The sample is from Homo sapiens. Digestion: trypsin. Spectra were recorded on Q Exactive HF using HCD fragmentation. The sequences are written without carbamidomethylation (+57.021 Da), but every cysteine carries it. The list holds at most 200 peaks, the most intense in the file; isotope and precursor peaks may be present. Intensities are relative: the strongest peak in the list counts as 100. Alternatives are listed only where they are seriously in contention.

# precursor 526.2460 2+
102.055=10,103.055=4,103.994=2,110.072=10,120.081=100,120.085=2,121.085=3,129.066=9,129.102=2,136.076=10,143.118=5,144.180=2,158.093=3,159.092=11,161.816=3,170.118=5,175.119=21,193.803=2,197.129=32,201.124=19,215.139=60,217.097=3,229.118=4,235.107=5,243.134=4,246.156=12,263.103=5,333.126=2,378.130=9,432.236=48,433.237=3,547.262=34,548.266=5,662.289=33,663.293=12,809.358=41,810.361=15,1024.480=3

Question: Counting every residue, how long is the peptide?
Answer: Length: 8 residues.

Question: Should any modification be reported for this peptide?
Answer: No.

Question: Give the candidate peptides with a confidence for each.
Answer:
1. EIFDDWAR | high, 99%

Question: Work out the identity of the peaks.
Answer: 102.06 -> a1+, 120.08 -> imm. F, 121.09 -> imm. F iso1, 158.09 -> y1-NH3+, 159.09 -> imm. W, 175.12 -> y1+, 215.14 -> a2+, 235.11 -> internal FD-CO, 243.13 -> b2+, 246.16 -> y2+, 263.10 -> internal FD, 378.13 -> internal FDD, 432.24 -> y3+, 433.24 -> y3+ iso1, 547.26 -> y4+, 548.27 -> y4+ iso1, 662.29 -> y5+, 663.29 -> y5+ iso1, 809.36 -> y6+, 810.36 -> y6+ iso1

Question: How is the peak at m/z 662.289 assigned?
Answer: The peak at m/z 662.289 is the ion y5+, which here means the last 5 residues (DDWAR), charge 1+.